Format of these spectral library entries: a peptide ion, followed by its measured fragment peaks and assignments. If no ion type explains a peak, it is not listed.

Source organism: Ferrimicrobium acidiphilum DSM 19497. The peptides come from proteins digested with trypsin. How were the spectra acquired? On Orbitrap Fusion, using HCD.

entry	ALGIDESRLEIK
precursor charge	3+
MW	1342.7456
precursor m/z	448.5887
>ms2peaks
129.10: I = 8 y1-H2O
130.09: I = 4 y1-NH3
143.12: I = 15 int. LG-CO
147.11: I = 9 y1
157.13: I = 40 a2
171.11: I = 5 int. LG
185.13: I = 8 b2
242.15: I = 3 b3
260.20: I = 15 y2
437.75: I = 6 y7^2
495.27: I = 13 y8^2
551.81: I = 8 y9^2
580.32: I = 100 y10^2
636.86: I = 8 y11^2
745.45: I = 5 y6
874.49: I = 5 y7
971.51: I = 5 y8-H2O
989.53: I = 23 y8
Assignment confidence: 99%